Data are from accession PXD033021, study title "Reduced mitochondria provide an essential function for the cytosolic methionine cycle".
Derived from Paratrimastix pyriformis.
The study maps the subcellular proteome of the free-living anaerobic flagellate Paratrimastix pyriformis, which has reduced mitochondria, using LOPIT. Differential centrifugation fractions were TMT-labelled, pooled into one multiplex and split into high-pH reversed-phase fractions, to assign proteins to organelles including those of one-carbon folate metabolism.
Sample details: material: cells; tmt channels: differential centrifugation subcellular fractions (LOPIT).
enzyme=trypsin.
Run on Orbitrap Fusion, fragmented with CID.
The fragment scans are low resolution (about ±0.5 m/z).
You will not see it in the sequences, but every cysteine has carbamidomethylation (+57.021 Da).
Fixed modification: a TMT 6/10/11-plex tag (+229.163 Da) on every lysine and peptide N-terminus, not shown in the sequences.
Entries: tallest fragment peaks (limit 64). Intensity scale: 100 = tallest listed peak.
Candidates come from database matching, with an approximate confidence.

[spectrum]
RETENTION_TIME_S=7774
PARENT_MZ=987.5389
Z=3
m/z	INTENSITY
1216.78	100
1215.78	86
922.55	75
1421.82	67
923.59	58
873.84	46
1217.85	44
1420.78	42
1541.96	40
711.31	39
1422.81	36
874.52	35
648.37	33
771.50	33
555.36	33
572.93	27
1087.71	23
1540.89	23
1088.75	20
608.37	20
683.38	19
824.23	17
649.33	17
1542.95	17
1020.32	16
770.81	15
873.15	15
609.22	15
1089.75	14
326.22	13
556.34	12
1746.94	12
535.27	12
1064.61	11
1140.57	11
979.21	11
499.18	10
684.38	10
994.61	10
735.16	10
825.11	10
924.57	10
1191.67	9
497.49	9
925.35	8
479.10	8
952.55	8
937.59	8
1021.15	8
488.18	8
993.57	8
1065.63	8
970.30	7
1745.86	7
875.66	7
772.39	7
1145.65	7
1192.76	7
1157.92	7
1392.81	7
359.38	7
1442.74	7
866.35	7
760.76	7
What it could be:
#1 YAALPQTLGAPEVPDGSAAPAAQPVALR (confidence 99%)
PTMs: only the fixed ones; Calculated mass: 2959.5970 Da; Protein match: Dedicator of cytokinesis protein 7 (PAPYR_8543, A0ABQ8UAH6); Location: 648-675; Taxon: Paratrimastix pyriformis; Measured neutral mass: 2959.595 Da; Order taken from the database: Y1-A3, P5-L8, P11-E12, P14-S17, P20-A22, P24-V25, A26-R28
Fragment ions: [(359.38, "y3"), (497.49, "y10++"), (535.27, "b3"), (555.36, "y5"), (556.34, "y5 iso1"), (572.93, "b9++"), (608.37, "b10++"), (648.37, "b4"), (649.33, "b4 iso1"), (683.38, "y6"), (684.38, "y6 iso1"), (711.31, "y15++"), (760.76, "y16++"), (873.84, "y18++"), (922.55, "y9"), (937.59, "y20++"), (993.57, "y10"), (1020.32, "b19++"), (1064.61, "y11"), (1065.63, "y11 iso1"), (1087.71, "b8"), (1191.67, "y13-NH3"), (1192.76, "y13-NH3 iso1"), (1215.78, "b10"), (1420.78, "y15"), (1540.89, "b13"), (1745.86, "y18")]